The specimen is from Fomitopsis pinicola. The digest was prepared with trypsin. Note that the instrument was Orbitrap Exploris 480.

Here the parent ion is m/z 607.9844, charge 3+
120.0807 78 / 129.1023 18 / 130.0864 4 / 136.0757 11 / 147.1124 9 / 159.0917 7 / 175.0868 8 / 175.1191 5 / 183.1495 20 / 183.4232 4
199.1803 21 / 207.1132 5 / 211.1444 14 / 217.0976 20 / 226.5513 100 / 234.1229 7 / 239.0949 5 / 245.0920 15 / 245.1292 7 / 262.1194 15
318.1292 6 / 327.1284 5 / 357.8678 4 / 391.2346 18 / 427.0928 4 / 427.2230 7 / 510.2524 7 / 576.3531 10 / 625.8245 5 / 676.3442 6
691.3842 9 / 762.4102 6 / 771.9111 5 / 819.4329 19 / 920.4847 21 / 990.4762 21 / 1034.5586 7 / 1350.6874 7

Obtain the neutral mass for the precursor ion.
Neutral mass = 3 × (m/z − 1.00728) = 1820.931 Da.

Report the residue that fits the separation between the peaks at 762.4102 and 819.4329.
Taking the difference yields 57.0227, in agreement with glycine (G), residue mass 57.0215.

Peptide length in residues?
Its length is 17 residues.

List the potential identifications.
{"FNPLTDTLTGADGKPFK": "firm, 99%"}

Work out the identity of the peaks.
| m/z | ion |
|---|---|
| 120.0807 | immonium F |
| 129.1023 | y1-H2O+ |
| 130.0864 | y1-NH3+ |
| 147.1124 | y1+ |
| 183.1495 | int. PL-CO |
| 211.1444 | int. PL |
| 234.1229 | a2+ |
| 245.0920 | b2-NH3+ |
| 245.1292 | int. PF |
| 262.1194 | b2+ |
| 318.1292 | int. TDT |
| 391.2346 | y3+ |
| 576.3531 | y5+ |
| 691.3842 | y6+ |
| 762.4102 | y7+ |
| 771.9111 | y15-H2O++ |
| 819.4329 | y8+ |
| 920.4847 | y9+ |
| 1350.6874 | y13+ |

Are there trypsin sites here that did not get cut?
Zero missed sites.

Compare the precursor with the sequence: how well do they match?
Calc. m/z 607.9842, error +0.3 ppm.

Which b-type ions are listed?
b2.

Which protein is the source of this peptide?
Aconitate hydratase, mitochondrial (DAEQUDRAFT_692351, A0A165PNW6, Daedalea quercina), residues 510 to 526; the same sequence is also encoded elsewhere (other genes: 1).